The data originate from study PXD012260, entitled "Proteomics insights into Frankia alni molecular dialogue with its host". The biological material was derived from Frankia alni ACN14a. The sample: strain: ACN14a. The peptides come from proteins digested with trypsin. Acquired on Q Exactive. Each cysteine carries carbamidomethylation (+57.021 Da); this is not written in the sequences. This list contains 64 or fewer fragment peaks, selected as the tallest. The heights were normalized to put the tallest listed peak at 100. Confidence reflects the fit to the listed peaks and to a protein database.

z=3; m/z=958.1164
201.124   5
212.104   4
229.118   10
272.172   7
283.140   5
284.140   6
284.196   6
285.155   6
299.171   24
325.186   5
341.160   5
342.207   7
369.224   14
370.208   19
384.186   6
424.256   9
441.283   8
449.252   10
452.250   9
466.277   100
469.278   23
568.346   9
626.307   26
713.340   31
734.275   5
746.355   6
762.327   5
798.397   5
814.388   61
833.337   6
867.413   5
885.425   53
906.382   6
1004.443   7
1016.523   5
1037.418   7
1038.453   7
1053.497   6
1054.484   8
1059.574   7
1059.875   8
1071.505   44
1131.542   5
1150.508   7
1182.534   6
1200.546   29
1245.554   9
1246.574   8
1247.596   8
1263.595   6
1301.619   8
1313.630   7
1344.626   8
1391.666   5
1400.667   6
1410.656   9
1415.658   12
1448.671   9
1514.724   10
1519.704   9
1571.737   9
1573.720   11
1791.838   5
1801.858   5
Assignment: GQLAVVDDPWGYGNSLEWATSCPPPR
Certainty: 0.99
Modifications: only the fixed ones
Chemical formula: C128H186N34O40S
Theoretical neutral mass: 2871.3286 Da
Mass error: -0.4 ppm
Explained intensity: 69%
From protein: Cytochrome c oxidase subunit 1 (cyoB, Q0RFI1)
Location: 496-521
Observed mass: 2871.327 Da
Order not shown by the fragments: G1-L3, P9-Y12, G13-N14, P25-R26
Fragment matches:
* 272.172 = y2 +PR
* 369.224 = y3 +P
* 466.277 = y4 +P
* 626.307 = y5 +C
* 713.340 = y6 +S
* 814.388 = y7 +T
* 885.425 = y8 +A
* 1071.505 = y9 +W
* 1200.546 = y10 +E
* 1313.630 = y11 +L
* 1400.667 = y12 +S
* 1571.737 = y14 +GN
* 299.171 = b3 +GQL
* 370.208 = b4 +A
* 469.278 = b5 +V
* 568.346 = b6 +V
* 798.397 = b8 +DD
* 1301.619 = b12
* 449.252 = y4-NH3
* 867.413 = y8-H2O
* 1053.497 = y9-H2O
* 1054.484 = y9-NH3
* 1182.534 = y10-H2O
* 452.250 = b5-NH3
* 441.283 = a5
* 201.124 = internal-SL
* 284.140 = internal-PW
* 284.196 = internal-LAV
* 341.160 = internal-PWG
Probable co-eluting peptide: SGGTVVAVNDEFFAFAER, 2+, precursor 958.46. Ions: y10 1245.554, y11 1344.626, y12 1415.658, y13 1514.724